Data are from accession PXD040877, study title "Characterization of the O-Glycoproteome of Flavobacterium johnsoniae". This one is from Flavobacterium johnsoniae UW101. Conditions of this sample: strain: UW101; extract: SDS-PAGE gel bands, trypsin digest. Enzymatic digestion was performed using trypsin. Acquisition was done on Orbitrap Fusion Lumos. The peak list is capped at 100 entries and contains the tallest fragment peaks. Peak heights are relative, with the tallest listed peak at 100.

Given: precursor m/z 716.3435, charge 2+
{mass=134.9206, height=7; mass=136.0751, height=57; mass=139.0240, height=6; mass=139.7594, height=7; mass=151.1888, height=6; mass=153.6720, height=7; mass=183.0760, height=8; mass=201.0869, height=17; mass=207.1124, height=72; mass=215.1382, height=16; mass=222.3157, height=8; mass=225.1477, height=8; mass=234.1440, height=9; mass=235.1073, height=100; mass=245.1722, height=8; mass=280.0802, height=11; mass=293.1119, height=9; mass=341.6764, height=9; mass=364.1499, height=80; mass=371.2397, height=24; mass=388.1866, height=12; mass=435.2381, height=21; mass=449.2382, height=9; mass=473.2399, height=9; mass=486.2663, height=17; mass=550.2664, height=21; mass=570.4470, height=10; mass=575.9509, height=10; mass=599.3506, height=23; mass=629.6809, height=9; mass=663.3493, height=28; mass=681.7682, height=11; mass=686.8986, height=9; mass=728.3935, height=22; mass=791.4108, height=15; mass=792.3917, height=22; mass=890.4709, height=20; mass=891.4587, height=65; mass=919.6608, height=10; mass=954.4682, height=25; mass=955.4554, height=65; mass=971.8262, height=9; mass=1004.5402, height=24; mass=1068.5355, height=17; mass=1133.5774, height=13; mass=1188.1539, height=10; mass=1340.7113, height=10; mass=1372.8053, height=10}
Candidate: YAEIYEIN(+0.98)M(+15.99)LR 99%
Theoretical neutral mass: 1430.6752 Da
Precursor error: -1.9 ppm
Matched intensity: 72%
Bonds covered: 7 of 10
Protein: NADH-quinone oxidoreductase subunit I (nuoI, A5FKJ9)
Organism: Flavobacterium johnsoniae
Precursor neutral mass: 1430.672 Da
Annotated peaks: 435.2381 [y3+] | 550.2664 [y4+] | 663.3493 [y5+] | 792.3917 [y6+] | 955.4554 [y7+] | 1068.5355 [y8+] | 235.1073 [b2+] | 364.1499 [b3+] | 371.2397 [y3-CH4SO+] | 486.2663 [y4-CH4SO+] | 599.3506 [y5-CH4SO+] | 728.3935 [y6-CH4SO+] | 388.1866 [y6-NH3++] | 891.4587 [y7-CH4SO+] | 1004.5402 [y8-CH4SO+] | 1133.5774 [y9-CH4SO+] | 207.1124 [a2+] | 183.0760 [int AE-H2O] | 201.0869 [int AE] | 293.1119 [int YE] | 136.0751 [imm(Y)]